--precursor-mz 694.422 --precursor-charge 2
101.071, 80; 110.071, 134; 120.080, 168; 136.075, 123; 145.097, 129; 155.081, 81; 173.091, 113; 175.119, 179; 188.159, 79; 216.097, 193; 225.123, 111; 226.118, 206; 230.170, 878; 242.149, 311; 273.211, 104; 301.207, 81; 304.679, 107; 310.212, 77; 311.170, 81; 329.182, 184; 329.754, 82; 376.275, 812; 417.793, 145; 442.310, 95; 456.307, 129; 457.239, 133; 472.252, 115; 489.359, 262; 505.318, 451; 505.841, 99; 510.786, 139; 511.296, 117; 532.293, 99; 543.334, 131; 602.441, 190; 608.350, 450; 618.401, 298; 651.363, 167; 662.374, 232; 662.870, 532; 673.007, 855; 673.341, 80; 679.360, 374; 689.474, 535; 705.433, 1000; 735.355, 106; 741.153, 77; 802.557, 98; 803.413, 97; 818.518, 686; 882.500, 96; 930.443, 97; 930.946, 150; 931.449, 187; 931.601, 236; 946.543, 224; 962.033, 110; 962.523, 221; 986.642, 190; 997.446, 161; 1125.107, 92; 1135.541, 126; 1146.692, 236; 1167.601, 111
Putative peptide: LQSQLLSLEK(+229.16), 0.70; else LQSQLLSIEK(+229.16), 0.30
The sequence fits with Ile and with Leu.
Precursor neutral mass: 1386.829 Da
Annotated peaks under the best match:
mz,ion
705.433,y4
230.170,whole tag
376.275,y1
818.518,y5
505.318,y2
242.149,b2
618.401,y3
1146.692,y8
931.601,y6
329.182,b3
457.239,b4
225.123,b2-NH3
311.170,b3-H2O
101.071,immonium Q

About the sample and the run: The sample derives from Felis catus. The sample: material: kidney cortex. The proteins underwent trypsin digestion. The measurements were made on Orbitrap Fusion Lumos.